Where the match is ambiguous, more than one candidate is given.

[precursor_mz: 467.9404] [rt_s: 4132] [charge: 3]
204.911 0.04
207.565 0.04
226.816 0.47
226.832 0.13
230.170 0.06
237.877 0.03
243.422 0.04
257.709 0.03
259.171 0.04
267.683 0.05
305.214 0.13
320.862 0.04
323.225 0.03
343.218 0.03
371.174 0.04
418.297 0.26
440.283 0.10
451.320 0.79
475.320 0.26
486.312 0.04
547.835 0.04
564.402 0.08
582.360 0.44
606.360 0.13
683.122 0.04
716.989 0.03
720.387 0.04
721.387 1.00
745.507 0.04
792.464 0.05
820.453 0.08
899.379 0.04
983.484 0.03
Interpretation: [TMTpro]-LGMDVMK[TMTpro]
Estimated probability: 80%
Not ruled out: [TMTpro]-IGMDVMK[TMTpro] (confidence 15%)
Peaks accounted for (first sequence):
ion	m/z
y(1)	451.320
y(2)	582.360
b(1)	418.297
b(2)	475.320
b(3)	606.360
b(4)	721.387
b(5)	820.453
a(5)	792.464
tag ion	305.214

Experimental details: Digestion: trypsin. Acquisition instrument: Orbitrap Fusion Lumos.